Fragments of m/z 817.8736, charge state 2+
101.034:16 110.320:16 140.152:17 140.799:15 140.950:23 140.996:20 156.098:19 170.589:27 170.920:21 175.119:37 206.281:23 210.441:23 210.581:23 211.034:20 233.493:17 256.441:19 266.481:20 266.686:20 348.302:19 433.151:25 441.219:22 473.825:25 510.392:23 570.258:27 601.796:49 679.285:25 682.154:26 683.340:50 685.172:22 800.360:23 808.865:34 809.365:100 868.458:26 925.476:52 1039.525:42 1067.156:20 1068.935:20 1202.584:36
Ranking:
- TSEDYNGGKIEHER: 0.99
Calculated mass: 1633.7332 Da
Mass error: -0.4 ppm
Cleavages seen: 8 of 13
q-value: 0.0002
Annotation:
175.119 y1
433.151 b4
441.219 y3
570.258 y4
601.796 y10^2
683.340 y5
808.865 p-18^2
809.365 p-17^2
868.458 y7
925.476 y8
1039.525 y9
1202.584 y10

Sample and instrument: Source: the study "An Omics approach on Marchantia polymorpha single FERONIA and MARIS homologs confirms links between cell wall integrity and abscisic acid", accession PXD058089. Species of origin: Marchantia polymorpha. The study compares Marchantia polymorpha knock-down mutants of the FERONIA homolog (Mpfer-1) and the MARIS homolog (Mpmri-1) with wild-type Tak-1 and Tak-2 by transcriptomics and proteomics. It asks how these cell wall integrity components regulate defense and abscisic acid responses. Recorded for this sample: run type: fraction series; material: thallus with rhizoids; pooled conditions: Tak-1, Tak-2, Mpfer-1, Mpmri-1; extract: strong cation exchange fractionation; fraction: SCX fraction 8. The protease used was trypsin. The peptide ions were fragmented by HCD; the mass spectrometer was Q Exactive Plus.